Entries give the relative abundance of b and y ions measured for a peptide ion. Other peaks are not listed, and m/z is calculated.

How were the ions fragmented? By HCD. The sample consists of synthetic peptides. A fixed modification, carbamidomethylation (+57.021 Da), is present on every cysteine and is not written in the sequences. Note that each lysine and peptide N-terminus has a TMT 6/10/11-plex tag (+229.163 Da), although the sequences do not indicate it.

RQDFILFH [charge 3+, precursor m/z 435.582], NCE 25
156.077  100 [y(1)+]
193.639  2 [b(1)++]
303.145  14 [y(2)+]
315.182  67 [b(3)++]
388.716  14 [b(4)++]
416.229  8 [y(3)+]
445.258  27 [b(5)++]
501.800  97 [b(6)++]
529.313  3 [y(4)+]
575.335  97 [b(7)++]
676.382  9 [y(5)+]
776.425  2 [b(4)+]
889.509  6 [b(5)+]
1002.593  14 [b(6)+]

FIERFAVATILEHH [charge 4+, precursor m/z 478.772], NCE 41
156.077  100 [y(1)+]
268.135  6 [y(4)++]
293.136  23 [y(2)+]
324.677  1 [y(5)++]
377.239  10 [b(1)+]
388.237  32 [b(4)++]
422.178  16 [y(3)+]
461.771  18 [b(5)++]
490.323  8 [b(2)+]
497.290  69 [b(6)++]
535.262  37 [y(4)+]
546.824  74 [b(7)++]
582.342  61 [b(8)++]
619.365  45 [b(3)+]
632.866  32 [b(9)++]
648.346  6 [y(5)+]
689.408  2 [b(10)++]
749.394  2 [y(6)+]
993.572  5 [b(6)+]
1092.640  4 [b(7)+]
1163.677  3 [b(8)+]
1264.725  1 [b(9)+]

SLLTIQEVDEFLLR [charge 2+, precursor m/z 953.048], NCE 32
175.119  38 [y(1)+]
317.202  38 [b(1)+]
430.286  62 [b(2)+]
543.370  75 [b(3)+]
548.355  38 [y(4)+]
644.418  62 [b(4)+]
677.398  100 [y(5)+]
757.502  38 [b(5)+]
885.561  25 [b(6)+]
891.493  25 [y(7)+]
1014.603  25 [b(7)+]
1020.536  12 [y(8)+]
1113.672  12 [b(8)+]
1148.595  38 [y(9)+]
1228.699  50 [b(9)+]
1261.679  25 [y(10)+]
1357.741  25 [b(10)+]
1362.726  50 [y(11)+]
1475.810  25 [y(12)+]
1588.895  12 [y(13)+]

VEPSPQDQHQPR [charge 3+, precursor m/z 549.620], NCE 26
175.119  4 [y(1)+]
269.148  12 [y(4)++]
272.172  38 [y(2)+]
329.239  4 [b(1)+]
333.178  13 [y(5)++]
390.691  6 [y(6)++]
400.230  26 [y(3)+]
458.281  43 [b(2)+]
503.247  79 [y(8)++]
537.289  27 [y(4)+]
546.763  2 [y(9)++]
555.334  3 [b(3)+]
595.289  17 [y(10)++]
642.366  100 [b(4)+]
659.810  2 [y(11)++]
665.348  13 [y(5)+]
688.344  29 [b(10)++]
780.375  31 [y(6)+]
867.477  6 [b(6)+]
908.433  10 [y(7)+]
982.504  14 [b(7)+]
1005.486  13 [y(8)+]
1110.563  8 [b(8)+]

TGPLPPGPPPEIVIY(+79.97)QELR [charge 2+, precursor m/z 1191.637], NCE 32
175.119  10 [y(1)+]
288.203  7 [y(2)+]
331.218  9 [b(1)+]
388.239  10 [b(2)+]
485.292  4 [b(3)+]
545.304  3 [y(4)+]
598.376  100 [b(4)+]
695.429  10 [b(5)+]
767.389  3 [y(12)++]
844.426  3 [y(14)++]
849.503  19 [b(7)+]
892.953  48 [y(15)++]
1000.486  4 [y(7)+]
1026.532  6 [y(18)++]
1113.570  4 [y(8)+]
1339.666  3 [y(10)+]
1436.719  8 [y(11)+]
1533.771  12 [y(12)+]
1590.793  22 [y(13)+]
1687.845  15 [y(14)+]
1784.898  8 [y(15)+]

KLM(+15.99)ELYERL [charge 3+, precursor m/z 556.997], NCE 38
132.102  23 [y(1)+]
288.203  92 [y(2)+]
294.218  100 [b(1)++]
350.760  62 [b(2)++]
417.246  15 [y(3)+]
424.277  23 [b(3)++]
488.799  92 [b(4)++]
545.341  92 [b(5)++]
580.309  38 [y(4)+]
587.428  8 [b(1)+]
626.872  46 [b(6)++]
691.394  54 [b(7)++]
693.393  54 [y(5)+]
822.436  31 [y(6)+]

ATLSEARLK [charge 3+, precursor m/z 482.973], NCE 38
245.184  1 [y(2)++]
301.207  10 [b(1)+]
323.234  2 [y(3)++]
358.753  100 [y(4)++]
376.276  37 [y(1)+]
402.255  15 [b(2)+]
423.274  2 [y(5)++]
466.790  4 [y(6)++]
479.780  14 [b(7)++]
489.360  35 [y(2)+]
515.339  18 [b(3)+]
523.332  5 [y(7)++]
536.322  2 [b(8)++]
573.856  12 [y(8)++]
602.371  19 [b(4)+]
731.414  26 [b(5)+]
802.451  3 [b(6)+]
932.573  2 [y(6)+]

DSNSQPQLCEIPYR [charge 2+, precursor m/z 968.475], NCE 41
175.119  71 [y(1)+]
338.182  7 [y(2)+]
345.197  67 [b(1)+]
432.229  27 [b(2)+]
435.235  66 [y(3)+]
546.272  53 [b(3)+]
548.319  54 [y(4)+]
633.304  50 [b(4)+]
677.362  9 [y(5)+]
761.363  100 [b(5)+]
837.392  10 [y(6)+]
858.415  6 [b(6)+]
950.476  11 [y(7)+]
986.474  20 [b(7)+]
1078.535  4 [y(8)+]
1099.558  5 [b(8)+]
1175.588  39 [y(9)+]
1259.589  2 [b(9)+]
1303.646  3 [y(10)+]
1388.631  4 [b(10)+]
1390.678  5 [y(11)+]
1504.721  3 [y(12)+]
1591.753  10 [y(13)+]

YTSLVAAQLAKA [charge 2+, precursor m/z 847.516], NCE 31
393.234  68 [b(1)+]
447.313  48 [y(2)+]
494.281  38 [b(2)+]
518.350  58 [y(3)+]
581.313  45 [b(3)+]
631.434  35 [y(4)+]
694.397  69 [b(4)+]
759.493  41 [y(5)+]
793.466  92 [b(5)+]
802.992  100 [b(11)++]
830.530  51 [y(6)+]
864.503  55 [b(6)+]
901.567  87 [y(7)+]
935.540  34 [b(7)+]
1000.635  42 [y(8)+]
1063.599  28 [b(8)+]
1113.719  8 [y(9)+]
1176.683  18 [b(9)+]
1200.751  19 [y(10)+]
1247.720  14 [b(10)+]
1301.799  23 [y(11)+]